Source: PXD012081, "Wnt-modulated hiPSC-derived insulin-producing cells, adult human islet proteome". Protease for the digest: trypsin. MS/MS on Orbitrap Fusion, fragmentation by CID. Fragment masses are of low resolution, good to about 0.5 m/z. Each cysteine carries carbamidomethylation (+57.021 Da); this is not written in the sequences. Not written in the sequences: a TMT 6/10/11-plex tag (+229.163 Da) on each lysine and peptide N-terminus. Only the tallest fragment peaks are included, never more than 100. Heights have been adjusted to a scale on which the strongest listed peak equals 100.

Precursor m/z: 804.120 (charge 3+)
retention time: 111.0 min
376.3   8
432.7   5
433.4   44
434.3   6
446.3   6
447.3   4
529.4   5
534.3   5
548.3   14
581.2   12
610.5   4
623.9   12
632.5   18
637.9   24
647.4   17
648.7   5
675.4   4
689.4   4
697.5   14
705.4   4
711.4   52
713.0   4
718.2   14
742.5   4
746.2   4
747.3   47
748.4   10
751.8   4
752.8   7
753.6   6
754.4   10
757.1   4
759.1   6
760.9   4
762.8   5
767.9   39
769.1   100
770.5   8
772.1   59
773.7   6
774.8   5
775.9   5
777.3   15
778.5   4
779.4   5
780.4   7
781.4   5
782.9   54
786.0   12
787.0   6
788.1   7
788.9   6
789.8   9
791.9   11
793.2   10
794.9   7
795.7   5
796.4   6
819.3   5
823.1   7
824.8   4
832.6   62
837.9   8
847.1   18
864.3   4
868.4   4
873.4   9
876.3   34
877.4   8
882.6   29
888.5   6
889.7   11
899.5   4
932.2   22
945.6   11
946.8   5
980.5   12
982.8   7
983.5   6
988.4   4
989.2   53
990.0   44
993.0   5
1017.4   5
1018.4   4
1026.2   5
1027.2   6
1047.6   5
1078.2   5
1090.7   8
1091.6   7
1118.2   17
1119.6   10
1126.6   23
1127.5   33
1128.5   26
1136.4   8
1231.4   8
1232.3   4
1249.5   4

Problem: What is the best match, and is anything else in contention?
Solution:
1) SEGEDGKLFIGTAVDGK - 99%

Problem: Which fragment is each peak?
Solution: 376.3 (y1) | 433.4 (y2) | 434.3 (y2 M+1) | 446.3 (b2) | 548.3 (y3) | 581.2 (b7^2) | 637.9 (b8^2) | 647.4 (y4) | 711.4 (b9^2) | 718.2 (y5) | 747.3 (b5) | 748.4 (b5 M+1) | 767.9 (b10^2) | 832.6 (y12^2) | 837.9 (b12-18^2) | 847.1 (b12^2) | 876.3 (y7) | 877.4 (y7 M+1) | 882.6 (b13^2) | 932.2 (b14^2) | 945.6 (y14-18^2) | 980.5 (b15-18^2) | 1047.6 (y16^2) | 1119.6 (y9-17)

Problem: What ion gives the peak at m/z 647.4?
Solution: That's y4 at m/z 647.4, in other words the last 4 residues (VDGK), charge 1+.